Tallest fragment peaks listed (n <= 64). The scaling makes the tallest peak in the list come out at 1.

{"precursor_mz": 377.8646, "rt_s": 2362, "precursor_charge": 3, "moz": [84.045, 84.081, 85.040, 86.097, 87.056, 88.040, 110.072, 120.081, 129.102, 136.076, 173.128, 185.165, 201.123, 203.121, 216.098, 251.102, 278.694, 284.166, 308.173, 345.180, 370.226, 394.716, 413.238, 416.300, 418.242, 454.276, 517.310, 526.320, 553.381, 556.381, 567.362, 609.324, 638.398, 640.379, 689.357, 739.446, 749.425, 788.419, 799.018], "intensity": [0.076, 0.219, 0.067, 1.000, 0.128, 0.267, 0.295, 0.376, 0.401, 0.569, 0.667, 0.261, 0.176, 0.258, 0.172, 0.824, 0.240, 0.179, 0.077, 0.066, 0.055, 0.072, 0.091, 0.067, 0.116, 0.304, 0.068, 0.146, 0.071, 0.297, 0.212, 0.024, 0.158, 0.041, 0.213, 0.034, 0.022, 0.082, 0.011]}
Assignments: immonium K-NH3 = 84.081 | immonium L/I = 86.097 | immonium N = 87.056 | a1 = 88.040 | immonium H = 110.072 | y1-H2O = 129.102 | immonium Y = 136.076 | int(NT) = 216.098 | a2 = 251.102 | int(GLH) = 308.173 | y7²⁺ = 370.226 | y8-H2O²⁺ = 418.242 | y4 = 454.276 | y5 = 567.362 | y6 = 638.398 | y7 = 739.446
What it could be:
1) DYNTALGLHK (prob. 99%)
Formula: C50H78N14O16
Theoretical neutral mass: 1130.5720 Da
Error: -0.0 ppm
Matched intensity: 58%
Backbone bonds with an ion: 4 of 9
Measured neutral mass: 1130.572 Da

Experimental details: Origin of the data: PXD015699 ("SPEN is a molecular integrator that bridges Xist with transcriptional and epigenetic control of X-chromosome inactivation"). Organism of origin: Mus musculus. Sample conditions: material: nuclear extract; extract: GFP-trap immunoprecipitate. The digestion used trypsin. Instrument and fragmentation method: Q Exactive HF-X, HCD.